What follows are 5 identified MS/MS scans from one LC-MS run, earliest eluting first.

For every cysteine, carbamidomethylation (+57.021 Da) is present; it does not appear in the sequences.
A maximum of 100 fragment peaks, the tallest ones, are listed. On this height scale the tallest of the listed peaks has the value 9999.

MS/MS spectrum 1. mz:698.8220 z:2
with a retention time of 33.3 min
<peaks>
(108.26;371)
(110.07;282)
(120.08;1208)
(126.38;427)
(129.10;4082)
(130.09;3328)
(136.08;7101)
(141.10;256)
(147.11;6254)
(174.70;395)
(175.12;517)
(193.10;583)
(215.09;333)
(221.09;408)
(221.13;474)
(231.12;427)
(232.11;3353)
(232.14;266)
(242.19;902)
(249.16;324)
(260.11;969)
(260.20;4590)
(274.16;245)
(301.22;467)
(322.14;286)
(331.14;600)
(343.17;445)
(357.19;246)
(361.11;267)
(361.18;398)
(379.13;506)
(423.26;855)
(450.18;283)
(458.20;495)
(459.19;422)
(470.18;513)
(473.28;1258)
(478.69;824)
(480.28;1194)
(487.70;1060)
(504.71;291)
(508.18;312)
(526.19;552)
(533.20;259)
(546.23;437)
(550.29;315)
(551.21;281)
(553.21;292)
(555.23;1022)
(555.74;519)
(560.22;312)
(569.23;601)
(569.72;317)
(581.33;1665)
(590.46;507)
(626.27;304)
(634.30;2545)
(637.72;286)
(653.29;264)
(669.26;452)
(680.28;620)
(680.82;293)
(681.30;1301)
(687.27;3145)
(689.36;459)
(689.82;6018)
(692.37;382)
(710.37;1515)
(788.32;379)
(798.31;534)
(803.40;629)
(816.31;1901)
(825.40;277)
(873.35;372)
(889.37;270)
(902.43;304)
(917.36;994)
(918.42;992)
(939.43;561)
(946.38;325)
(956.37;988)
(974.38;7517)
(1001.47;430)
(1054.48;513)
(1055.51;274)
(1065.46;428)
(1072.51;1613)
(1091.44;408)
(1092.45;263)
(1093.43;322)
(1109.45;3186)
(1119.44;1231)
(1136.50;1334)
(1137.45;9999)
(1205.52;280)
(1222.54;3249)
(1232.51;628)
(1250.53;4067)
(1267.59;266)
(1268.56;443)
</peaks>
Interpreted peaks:
m/z 147.11: y1
m/z 260.20: y2
m/z 423.26: y3
m/z 480.28: y4
m/z 581.33: y5
m/z 710.37: y6
m/z 825.40: y7
m/z 1054.48: y9
m/z 1267.59: y11
m/z 634.30: y11++
m/z 343.17: b3
m/z 458.20: b4
m/z 687.27: b6
m/z 816.31: b7
m/z 917.36: b8
m/z 459.19: b8++
m/z 974.38: b9
m/z 487.70: b9++
m/z 1137.45: b10
m/z 569.23: b10++
m/z 1250.53: b11
m/z 129.10: y1-H2O
m/z 130.09: y1-NH3
m/z 242.19: y2-H2O
m/z 692.37: y6-H2O
m/z 669.26: b6-H2O
m/z 798.31: b7-H2O
m/z 450.18: b8-H2O++
m/z 956.37: b9-H2O
m/z 478.69: b9-H2O++
m/z 1119.44: b10-H2O
m/z 560.22: b10-H2O++
m/z 788.32: a7
m/z 889.37: a8
m/z 946.38: a9
m/z 1109.45: a10
m/z 1222.54: a11
m/z 689.82: p-H2O++
m/z 193.10: int(GY-CO)
m/z 221.09: int(GY)
m/z 322.14: int(TGY)
m/z 136.08: immonium Y
Peptide: EGRDNDETGYLK
Conf.: 0.99
Theoretical neutral mass: 1395.6266 Da
Precursor error: +2.0 ppm
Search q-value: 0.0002

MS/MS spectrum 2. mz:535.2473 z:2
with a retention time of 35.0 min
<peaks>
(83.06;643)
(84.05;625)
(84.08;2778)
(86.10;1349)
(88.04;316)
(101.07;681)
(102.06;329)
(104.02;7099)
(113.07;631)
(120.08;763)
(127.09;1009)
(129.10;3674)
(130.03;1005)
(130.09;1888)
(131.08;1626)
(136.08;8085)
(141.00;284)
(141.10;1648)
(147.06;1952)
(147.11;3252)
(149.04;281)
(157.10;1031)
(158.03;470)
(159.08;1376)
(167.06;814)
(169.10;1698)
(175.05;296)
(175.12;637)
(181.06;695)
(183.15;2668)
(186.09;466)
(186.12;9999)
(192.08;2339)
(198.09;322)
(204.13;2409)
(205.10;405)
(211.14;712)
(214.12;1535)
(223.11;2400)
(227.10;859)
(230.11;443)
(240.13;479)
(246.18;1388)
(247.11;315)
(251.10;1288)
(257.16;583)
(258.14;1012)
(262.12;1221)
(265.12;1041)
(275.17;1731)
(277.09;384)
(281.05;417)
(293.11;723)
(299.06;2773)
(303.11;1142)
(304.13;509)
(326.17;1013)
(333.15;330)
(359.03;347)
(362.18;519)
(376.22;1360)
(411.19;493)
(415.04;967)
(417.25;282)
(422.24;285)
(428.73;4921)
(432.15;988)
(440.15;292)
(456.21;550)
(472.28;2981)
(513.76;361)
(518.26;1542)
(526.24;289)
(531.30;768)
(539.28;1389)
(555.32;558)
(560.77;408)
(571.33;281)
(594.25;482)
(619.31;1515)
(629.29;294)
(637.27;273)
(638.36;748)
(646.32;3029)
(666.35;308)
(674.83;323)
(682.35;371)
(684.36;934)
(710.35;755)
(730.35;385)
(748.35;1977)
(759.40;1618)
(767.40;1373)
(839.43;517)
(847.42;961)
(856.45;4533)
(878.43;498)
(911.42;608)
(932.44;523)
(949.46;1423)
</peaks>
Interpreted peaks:
m/z 147.11: y1
m/z 246.18: y2
m/z 472.28: y4
m/z 619.31: y5
m/z 748.35: y6
m/z 911.42: y7
m/z 456.21: y7++
m/z 159.08: b2
m/z 129.10: y1-H2O
m/z 130.09: y1-NH3
m/z 684.36: y6-CH4SO
m/z 730.35: y6-H2O
m/z 847.42: y7-CH4SO
m/z 304.13: b3-H2O
m/z 131.08: a2
m/z 526.24: p-H2O++
m/z 326.17: int(PEV)
m/z 440.15: int(YEM[Oxidation])
m/z 84.05: immonium E-H2O
m/z 84.08: immonium K-NH3
m/z 102.06: immonium E
m/z 136.08: immonium Y
Peptide: ASYEM[Oxidation]PEVK
Conf.: 0.99
Theoretical neutral mass: 1068.4798 Da
Precursor error: +0.3 ppm
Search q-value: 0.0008

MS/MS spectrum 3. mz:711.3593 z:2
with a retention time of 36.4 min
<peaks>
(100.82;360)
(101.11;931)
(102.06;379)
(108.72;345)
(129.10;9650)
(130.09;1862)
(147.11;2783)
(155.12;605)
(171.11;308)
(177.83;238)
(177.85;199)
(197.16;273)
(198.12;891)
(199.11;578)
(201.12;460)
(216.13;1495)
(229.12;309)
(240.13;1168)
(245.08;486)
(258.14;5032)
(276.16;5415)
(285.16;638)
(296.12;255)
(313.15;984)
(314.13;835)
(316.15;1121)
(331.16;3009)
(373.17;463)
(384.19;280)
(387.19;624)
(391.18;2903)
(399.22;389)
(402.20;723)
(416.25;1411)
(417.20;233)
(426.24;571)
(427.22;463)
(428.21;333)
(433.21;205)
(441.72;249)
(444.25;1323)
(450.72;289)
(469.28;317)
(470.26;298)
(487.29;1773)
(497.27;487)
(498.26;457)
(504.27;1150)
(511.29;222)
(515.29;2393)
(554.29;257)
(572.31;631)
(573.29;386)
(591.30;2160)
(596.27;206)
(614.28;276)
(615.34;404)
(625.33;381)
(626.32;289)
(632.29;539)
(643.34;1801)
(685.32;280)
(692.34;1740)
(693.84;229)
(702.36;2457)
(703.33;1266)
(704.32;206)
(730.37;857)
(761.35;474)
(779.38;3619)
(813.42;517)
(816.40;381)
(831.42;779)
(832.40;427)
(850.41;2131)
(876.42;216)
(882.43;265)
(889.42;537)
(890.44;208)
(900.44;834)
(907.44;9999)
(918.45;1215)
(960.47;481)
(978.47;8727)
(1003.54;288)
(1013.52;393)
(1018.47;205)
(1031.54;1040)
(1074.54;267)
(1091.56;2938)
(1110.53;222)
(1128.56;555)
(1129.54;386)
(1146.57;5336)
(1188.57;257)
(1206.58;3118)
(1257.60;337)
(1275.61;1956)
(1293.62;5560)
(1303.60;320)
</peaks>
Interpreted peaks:
m/z 147.11: y1
m/z 276.16: y2
m/z 391.18: y3
m/z 504.27: y4
m/z 591.30: y5
m/z 692.34: y6
m/z 779.38: y7
m/z 850.41: y8
m/z 907.44: y9
m/z 978.47: y10
m/z 1091.56: y11
m/z 1206.58: y12
m/z 1293.62: y13
m/z 216.13: b2
m/z 331.16: b3
m/z 444.25: b4
m/z 515.29: b5
m/z 572.31: b6
m/z 643.34: b7
m/z 730.37: b8
m/z 831.42: b9
m/z 918.45: b10
m/z 1031.54: b11
m/z 1146.57: b12
m/z 1275.61: b13
m/z 129.10: y1-H2O
m/z 130.09: y1-NH3
m/z 258.14: y2-H2O
m/z 373.17: y3-H2O
m/z 573.29: y5-H2O
m/z 832.40: y8-H2O
m/z 417.20: y8-NH3++
m/z 889.42: y9-H2O
m/z 960.47: y10-H2O
m/z 1074.54: y11-NH3
m/z 1188.57: y12-H2O
m/z 198.12: b2-H2O
m/z 199.11: b2-NH3
m/z 313.15: b3-H2O
m/z 314.13: b3-NH3
m/z 427.22: b4-NH3
m/z 498.26: b5-NH3
m/z 554.29: b6-H2O
m/z 625.33: b7-H2O
m/z 626.32: b7-NH3
m/z 813.42: b9-H2O
m/z 900.44: b10-H2O
m/z 450.72: b10-H2O++
m/z 1013.52: b11-H2O
m/z 1128.56: b12-H2O
m/z 1129.54: b12-NH3
m/z 1257.60: b13-H2O
m/z 101.11: a1
m/z 416.25: a4
m/z 487.29: a5
m/z 615.34: a7
m/z 1003.54: a11
m/z 702.36: p-H2O++
m/z 201.12: int(SL)
m/z 229.12: int(DL)
m/z 245.08: int(DE)
m/z 316.15: int(SDL)
m/z 387.19: int(SDLA)
m/z 102.06: immonium E
Peptide: KSDLAGASTSLDEK
Conf.: 0.99
Theoretical neutral mass: 1420.7046 Da
Precursor error: -0.4 ppm
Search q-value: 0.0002

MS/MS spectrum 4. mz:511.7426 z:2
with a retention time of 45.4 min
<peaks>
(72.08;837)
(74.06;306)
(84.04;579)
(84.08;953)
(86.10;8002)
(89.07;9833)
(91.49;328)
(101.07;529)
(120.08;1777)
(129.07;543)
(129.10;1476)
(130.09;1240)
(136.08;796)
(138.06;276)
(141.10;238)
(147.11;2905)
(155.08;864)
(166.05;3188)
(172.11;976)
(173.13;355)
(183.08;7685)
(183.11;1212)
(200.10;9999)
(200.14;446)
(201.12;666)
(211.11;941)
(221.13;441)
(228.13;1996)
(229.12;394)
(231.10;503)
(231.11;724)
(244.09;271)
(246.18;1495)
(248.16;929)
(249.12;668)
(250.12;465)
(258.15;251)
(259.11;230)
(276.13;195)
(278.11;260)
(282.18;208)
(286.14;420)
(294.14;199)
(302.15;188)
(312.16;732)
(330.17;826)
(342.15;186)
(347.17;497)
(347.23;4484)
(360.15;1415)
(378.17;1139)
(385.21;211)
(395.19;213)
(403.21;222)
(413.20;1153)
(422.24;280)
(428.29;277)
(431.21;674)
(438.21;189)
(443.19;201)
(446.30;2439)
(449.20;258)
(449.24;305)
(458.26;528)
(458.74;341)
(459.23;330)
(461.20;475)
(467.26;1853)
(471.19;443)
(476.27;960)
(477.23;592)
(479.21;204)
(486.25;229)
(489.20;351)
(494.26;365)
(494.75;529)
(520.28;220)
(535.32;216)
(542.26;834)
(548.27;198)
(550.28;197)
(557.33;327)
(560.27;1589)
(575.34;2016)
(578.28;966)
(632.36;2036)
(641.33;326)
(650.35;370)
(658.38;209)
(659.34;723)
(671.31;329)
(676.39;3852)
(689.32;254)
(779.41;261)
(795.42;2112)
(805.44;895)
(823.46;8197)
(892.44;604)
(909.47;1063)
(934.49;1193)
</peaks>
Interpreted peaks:
m/z 147.11: y1
m/z 422.24: y3
m/z 535.32: y4
m/z 650.35: y5
m/z 129.07: b2
m/z 244.09: b3
m/z 129.10: y1-H2O
m/z 130.09: y1-NH3
m/z 258.15: y2-NH3
m/z 101.07: a2
m/z 84.04: immonium E-H2O
m/z 84.08: immonium K-NH3
m/z 86.10: immonium L/I
m/z 120.08: immonium F
Peptide: AGDEDLFQK
Conf.: 0.90
Theoretical neutral mass: 1021.4716 Da
Precursor error: -1.0 ppm
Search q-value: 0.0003
Probable second peptide in the scan: INYGVEVTK [z=2] - b2 228.13, y2 248.16, y3 347.23, y4 476.27, y5 575.34, y6 632.36, y7 795.42, y8 909.47

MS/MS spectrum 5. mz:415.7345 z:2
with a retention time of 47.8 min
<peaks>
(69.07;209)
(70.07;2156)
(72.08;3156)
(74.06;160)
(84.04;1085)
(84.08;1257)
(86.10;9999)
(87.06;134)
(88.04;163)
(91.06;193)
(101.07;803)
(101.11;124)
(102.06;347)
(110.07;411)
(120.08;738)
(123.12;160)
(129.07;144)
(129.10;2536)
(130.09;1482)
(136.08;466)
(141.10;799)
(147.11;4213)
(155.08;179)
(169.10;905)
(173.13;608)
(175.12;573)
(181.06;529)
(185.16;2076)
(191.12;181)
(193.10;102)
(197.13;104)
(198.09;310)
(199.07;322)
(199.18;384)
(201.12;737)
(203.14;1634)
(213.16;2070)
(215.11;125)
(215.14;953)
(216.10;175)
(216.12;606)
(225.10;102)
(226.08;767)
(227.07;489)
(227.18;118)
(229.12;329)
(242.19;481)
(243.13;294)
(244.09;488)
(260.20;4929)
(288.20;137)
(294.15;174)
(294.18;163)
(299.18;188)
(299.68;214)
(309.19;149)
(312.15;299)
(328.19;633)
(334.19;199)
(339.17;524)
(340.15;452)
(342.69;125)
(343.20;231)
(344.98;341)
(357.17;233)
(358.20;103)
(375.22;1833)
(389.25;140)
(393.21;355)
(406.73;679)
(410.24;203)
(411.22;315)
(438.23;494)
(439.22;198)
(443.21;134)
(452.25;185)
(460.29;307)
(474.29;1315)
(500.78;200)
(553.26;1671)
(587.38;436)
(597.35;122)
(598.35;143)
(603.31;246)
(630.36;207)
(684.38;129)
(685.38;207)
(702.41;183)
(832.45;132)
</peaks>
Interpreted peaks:
m/z 147.11: y1
m/z 260.20: y2
m/z 375.22: y3
m/z 474.29: y4
m/z 587.38: y5
m/z 702.41: y6
m/z 244.09: b2
m/z 357.17: b3
m/z 129.10: y1-H2O
m/z 130.09: y1-NH3
m/z 242.19: y2-H2O
m/z 358.20: y3-NH3
m/z 685.38: y6-NH3
m/z 343.20: y6-NH3++
m/z 226.08: b2-H2O
m/z 227.07: b2-NH3
m/z 339.17: b3-H2O
m/z 340.15: b3-NH3
m/z 438.23: b4-H2O
m/z 439.22: b4-NH3
m/z 553.26: b5-H2O
m/z 101.07: a1
m/z 216.10: a2
m/z 406.73: p-H2O++
m/z 185.16: int(LV-CO)
m/z 201.12: int(DL-CO)
m/z 213.16: int(LV)
m/z 229.12: int(DL)
m/z 328.19: int(DLV)
m/z 72.08: immonium V
m/z 84.04: immonium Q-NH3
m/z 84.08: immonium K-NH3
m/z 86.10: immonium L/I
m/z 88.04: immonium D
m/z 101.11: immonium K
Peptide: QDLVDIK
Conf.: 0.99
Theoretical neutral mass: 829.4545 Da
Precursor error: -0.1 ppm
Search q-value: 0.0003
Probable second peptide in the scan: IEPAFSHATLR [z=3] - y1 175.12, b2 243.13, y2 288.20, y3 389.25, b4 411.22, y4 460.29, y6 684.38

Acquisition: The sample was prepared from Segatella baroniae B14. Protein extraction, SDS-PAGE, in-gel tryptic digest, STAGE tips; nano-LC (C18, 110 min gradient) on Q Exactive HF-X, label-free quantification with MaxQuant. Conditions of this sample: strain: B14; material: cells; medium: M2-B. Proteins were cut into peptides with trypsin. Fragmented by HCD.